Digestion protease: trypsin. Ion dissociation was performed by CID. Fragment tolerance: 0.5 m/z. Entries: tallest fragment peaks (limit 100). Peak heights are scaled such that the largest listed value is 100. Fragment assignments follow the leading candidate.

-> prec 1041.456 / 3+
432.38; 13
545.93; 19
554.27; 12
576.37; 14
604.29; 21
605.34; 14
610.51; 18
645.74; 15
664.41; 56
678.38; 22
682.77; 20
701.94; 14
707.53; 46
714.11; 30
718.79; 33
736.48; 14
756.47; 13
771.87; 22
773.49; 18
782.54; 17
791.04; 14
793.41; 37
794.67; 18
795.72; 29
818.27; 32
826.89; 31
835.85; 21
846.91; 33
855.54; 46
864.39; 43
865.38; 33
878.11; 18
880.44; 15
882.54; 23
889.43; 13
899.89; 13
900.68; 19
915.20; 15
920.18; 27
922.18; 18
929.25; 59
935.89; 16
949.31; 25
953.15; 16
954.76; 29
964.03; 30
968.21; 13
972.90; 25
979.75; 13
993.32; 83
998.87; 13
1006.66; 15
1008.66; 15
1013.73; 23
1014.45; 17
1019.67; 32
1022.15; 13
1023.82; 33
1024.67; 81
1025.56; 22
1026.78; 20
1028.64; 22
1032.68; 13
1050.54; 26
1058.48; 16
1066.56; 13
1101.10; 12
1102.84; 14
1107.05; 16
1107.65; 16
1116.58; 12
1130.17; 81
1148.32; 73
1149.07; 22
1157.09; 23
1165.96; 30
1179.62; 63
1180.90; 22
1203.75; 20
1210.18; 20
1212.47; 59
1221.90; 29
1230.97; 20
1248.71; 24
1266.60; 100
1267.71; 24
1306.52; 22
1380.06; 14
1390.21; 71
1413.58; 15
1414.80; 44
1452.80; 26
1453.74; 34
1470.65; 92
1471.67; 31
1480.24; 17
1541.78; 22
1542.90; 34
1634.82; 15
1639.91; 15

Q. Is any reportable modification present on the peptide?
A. No, none.

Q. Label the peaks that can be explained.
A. 1266.60 (y12) | 1470.65 (y14) | 993.32 (y9) | 1130.17 (b21++) | 1024.67 (b9) | 1148.32 (y22++) | 1179.62 (y11) | 1212.47 (y23++) | 929.25 (b17++) | 664.41 (y6) | 707.53 (y13++) | 855.54 (b16++) | 864.39 (y8) | 793.41 (y7) | 826.89 (b15++) | 1471.67 (y14 13C) | 1452.80 (b13) | 1050.54 (y10) | 1267.71 (y12 13C) | 1025.56 (b9 13C) | 1541.78 (y15) | 835.85 (y16++) | 782.54 (b14-H2O++) | 1413.58 (y13) | 899.89 (y17++) | 554.27 (b5-H2O)

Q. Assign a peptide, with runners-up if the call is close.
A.
- ESEPEQKPVDNAQEAGFSEGEAETESEAK | very high